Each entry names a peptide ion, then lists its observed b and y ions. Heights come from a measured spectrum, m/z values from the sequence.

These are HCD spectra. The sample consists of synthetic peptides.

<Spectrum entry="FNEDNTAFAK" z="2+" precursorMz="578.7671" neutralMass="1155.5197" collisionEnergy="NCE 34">
<mass_to_charge>147.113 218.150 262.119 365.218 436.255 537.303 651.346 766.373 895.416 1009.458</mass_to_charge>
<RelativeIntensity>100.0 45.9 94.5 54.2 29.4 39.6 44.7 81.7 84.3 63.6</RelativeIntensity>
<annotation>"y1" "y2" "b2" "y3" "y4" "y5" "y6" "y7" "y8" "y9"</annotation>
</Spectrum>

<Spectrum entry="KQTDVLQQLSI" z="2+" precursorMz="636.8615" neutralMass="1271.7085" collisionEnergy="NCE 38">
<mass_to_charge>132.102 219.134 257.161 286.656 332.218 343.198 358.208 407.227 460.277 471.256 473.235 527.798 571.314 572.304 685.388 813.446 941.505 1054.589 1141.621</mass_to_charge>
<RelativeIntensity>32.3 71.2 12.3 0.7 2.6 9.9 9.2 6.9 1.8 5.3 24.3 0.9 1.9 100.0 76.0 39.7 26.7 2.5 1.1</RelativeIntensity>
<annotation>"y1" "y2" "b2" "b5(2+)" "y3" "b6(2+)" "b3" "b7(2+)" "y4" "b8(2+)" "b4" "b9(2+)" "b10(2+)" "b5" "b6" "b7" "b8" "b9" "b10"</annotation>
</Spectrum>

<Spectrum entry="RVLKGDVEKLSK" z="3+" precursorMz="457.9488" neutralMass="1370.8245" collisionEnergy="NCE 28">
<mass_to_charge>147.113 234.145 238.166 249.182 256.177 277.692 302.687 335.206 347.229 352.221 369.261 384.740 409.735 438.245 449.261 475.324 497.356 502.293 513.309 554.377 558.835 569.851 604.366 608.369 613.367 669.404 703.435 768.473 818.462 875.483 897.515 1003.578 1025.610</mass_to_charge>
<RelativeIntensity>37.9 40.7 0.8 3.2 10.1 15.2 2.1 100.0 20.2 26.4 62.0 18.2 8.8 42.1 16.5 28.3 50.2 5.9 60.6 12.0 2.6 80.8 62.9 3.8 66.2 30.8 32.4 4.6 7.8 21.3 13.9 1.6 2.7</RelativeIntensity>
<annotation>"y1" "y2" "y4(2+)" "b4(2+)" "b2" "b5(2+)" "y5(2+)" "b6(2+)" "y3" "y6(2+)" "b3" "b7(2+)" "y7(2+)" "y8(2+)" "b8(2+)" "y4" "b4" "y9(2+)" "b9(2+)" "b5" "y10(2+)" "b10(2+)" "y5" "y11(2+)" "b11(2+)" "b6" "y6" "b7" "y7" "y8" "b8" "y9" "b9"</annotation>
</Spectrum>

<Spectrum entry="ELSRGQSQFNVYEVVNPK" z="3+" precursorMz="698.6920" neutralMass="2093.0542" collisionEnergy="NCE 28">
<mass_to_charge>147.113 243.134 244.166 358.208 424.729 443.723 457.277 486.267 517.257 556.345 574.278 623.812 671.347 685.388 705.344 758.379 769.865 819.400 848.451 886.438 926.471 947.520 1033.506 1061.563 1147.549 1208.631 1246.617</mass_to_charge>
<RelativeIntensity>4.7 4.4 21.3 18.9 5.8 5.2 16.0 1.5 11.5 28.5 20.3 34.9 12.4 56.5 1.6 7.3 2.3 1.3 100.0 33.4 7.9 20.8 13.5 17.9 13.9 7.1 9.8</RelativeIntensity>
<annotation>"y1" "b2" "y2" "y3" "y7(2+)" "b8(2+)" "y4" "b4" "b9(2+)" "y5" "b10(2+)" "b11(2+)" "b6" "y6" "b12(2+)" "b7" "b13(2+)" "b14(2+)" "y7" "b8" "y16(2+)" "y8" "b9" "y9" "b10" "y10" "b11"</annotation>
</Spectrum>

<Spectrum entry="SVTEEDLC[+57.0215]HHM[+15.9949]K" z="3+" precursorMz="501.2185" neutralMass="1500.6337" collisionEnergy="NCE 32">
<mass_to_charge>147.113 187.108 284.637 288.155 294.148 364.652 421.194 431.207 478.707 543.229 568.266 604.754 607.750 658.274 678.271 707.808 728.297 841.381 956.408 1085.450 1214.493</mass_to_charge>
<RelativeIntensity>8.0 53.6 1.4 3.8 20.0 2.3 10.6 20.6 11.4 27.3 13.0 2.1 18.5 100.0 0.4 1.2 12.7 8.8 9.3 11.5 1.0</RelativeIntensity>
<annotation>"y1" "b2" "y4(2+)" "b3" "y2" "y5(2+)" "y6(2+)" "y3" "y7(2+)" "y8(2+)" "y4" "b10(2+)" "y9(2+)" "y10(2+)" "b11(2+)" "y11(2+)" "y5" "y6" "y7" "y8" "y9"</annotation>
</Spectrum>

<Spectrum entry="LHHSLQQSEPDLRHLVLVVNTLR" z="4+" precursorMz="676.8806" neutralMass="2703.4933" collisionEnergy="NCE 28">
<mass_to_charge>175.119 251.150 252.150 288.203 301.685 351.219 358.696 388.209 389.251 407.761 422.725 457.295 466.241 475.241 503.294 530.762 549.002 560.285 579.289 588.325 597.980 602.362 631.003 636.802 663.713 701.430 701.720 706.399 716.384 716.959 771.395 773.104 774.473 814.515 818.791 822.999 839.924 844.442 864.477 887.520 896.466 931.036 946.000 995.066 1002.542 1052.077 1059.095 1060.517</mass_to_charge>
<RelativeIntensity>4.3 42.5 4.6 1.5 1.6 1.3 16.3 11.3 3.0 4.0 30.2 1.0 25.2 3.6 22.7 29.4 17.3 9.4 1.7 7.4 20.5 36.3 29.8 1.4 4.9 26.9 7.4 2.4 15.8 34.9 4.1 6.1 3.8 37.5 40.5 100.0 13.1 5.8 1.6 13.5 6.2 23.2 7.4 7.2 4.1 2.4 1.4 6.5</RelativeIntensity>
<annotation>"y1" "b2" "y4(2+)" "y2" "y5(2+)" "y6(2+)" "b6(2+)" "b3" "y3" "y7(2+)" "b7(2+)" "y8(2+)" "b8(2+)" "b4" "y4" "b9(2+)" "y14(3+)" "b14(3+)" "b10(2+)" "b5" "b15(3+)" "y5" "b16(3+)" "b11(2+)" "y17(3+)" "y6" "b18(3+)" "y18(3+)" "b6" "y12(2+)" "b13(2+)" "y20(3+)" "y13(2+)" "y7" "y21(3+)" "y14(2+)" "b14(2+)" "b7" "y22(3+)" "y15(2+)" "b15(2+)" "y16(2+)" "b16(2+)" "y17(2+)" "b17(2+)" "b18(2+)" "y18(2+)" "b9"</annotation>
</Spectrum>

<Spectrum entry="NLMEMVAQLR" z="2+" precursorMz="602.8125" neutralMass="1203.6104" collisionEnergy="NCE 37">
<mass_to_charge>175.119 228.134 288.203 359.175 416.262 487.299 488.217 586.367 717.408 846.450 977.491</mass_to_charge>
<RelativeIntensity>30.5 39.3 7.8 20.1 12.1 39.0 4.4 35.6 65.3 92.8 100.0</RelativeIntensity>
<annotation>"y1" "b2" "y2" "b3" "y3" "y4" "b4" "y5" "y6" "y7" "y8"</annotation>
</Spectrum>

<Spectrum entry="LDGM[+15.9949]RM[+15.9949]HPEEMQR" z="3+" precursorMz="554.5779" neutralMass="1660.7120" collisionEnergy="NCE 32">
<mass_to_charge>175.119 229.118 395.182 434.218 437.189 563.261 615.279 692.303 717.308 774.821 789.356 873.371</mass_to_charge>
<RelativeIntensity>8.4 6.3 100.0 7.7 5.6 30.9 7.0 23.4 9.7 4.9 44.4 9.9</RelativeIntensity>
<annotation>"y1" "b2" "y6(2+)" "y3" "b7(2+)" "y4" "y9(2+)" "y5" "y11(2+)" "y12(2+)" "y6" "b7"</annotation>
</Spectrum>